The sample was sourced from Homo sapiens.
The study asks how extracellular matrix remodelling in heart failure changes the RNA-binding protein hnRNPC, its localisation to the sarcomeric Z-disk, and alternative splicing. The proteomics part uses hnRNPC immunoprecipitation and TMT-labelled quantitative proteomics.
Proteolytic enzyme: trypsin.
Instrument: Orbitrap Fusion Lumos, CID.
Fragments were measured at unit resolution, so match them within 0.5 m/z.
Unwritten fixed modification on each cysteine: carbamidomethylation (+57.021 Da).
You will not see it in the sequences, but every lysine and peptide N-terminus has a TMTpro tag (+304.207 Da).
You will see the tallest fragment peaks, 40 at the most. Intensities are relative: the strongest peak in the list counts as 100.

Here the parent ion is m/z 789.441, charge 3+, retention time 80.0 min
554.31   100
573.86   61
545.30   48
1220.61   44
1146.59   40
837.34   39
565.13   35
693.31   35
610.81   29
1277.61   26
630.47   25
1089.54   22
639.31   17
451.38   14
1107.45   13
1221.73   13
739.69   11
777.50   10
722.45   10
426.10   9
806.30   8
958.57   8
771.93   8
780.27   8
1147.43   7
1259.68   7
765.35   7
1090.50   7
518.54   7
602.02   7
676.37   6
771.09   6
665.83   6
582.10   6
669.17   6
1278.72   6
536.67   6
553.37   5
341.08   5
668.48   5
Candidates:
  QFAAQAN[Deamidated]AIGPWIQNK: toss-up, 50%
  QFAAQ[Deamidated]ANAIGPWIQNK: long shot, 30%
  Q[Deamidated]FAAQANAIGPWIQNK: long shot, 20%
From protein: Alpha-actinin-2 (ACTN2, P35609) | Position in protein: 641-656 | Taxon: Homo sapiens | Neutral mass: 2365.301 Da
Assigned peaks (top candidate):
- 451.38: y1
- 545.30: b8-H2O²⁺ or y6²⁺
- 554.31: b8²⁺
- 565.13: y2
- 573.86: y7²⁺
- 610.81: b9²⁺
- 630.47: y8²⁺ or b10-H2O²⁺
- 639.31: b10²⁺
- 665.83: y9²⁺
- 676.37: y3-NH3
- 693.31: y3
- 722.45: b4
- 771.93: b12-H2O²⁺
- 806.30: y4
- 837.34: b13²⁺
- 958.57: b15²⁺
- 1089.54: y6
- 1107.45: b8
- 1146.59: y7
- 1147.43: y7 M+1
- 1220.61: b9
- 1221.73: b9 M+1
- 1259.68: y8
- 1277.61: b10
- 1278.72: b10 M+1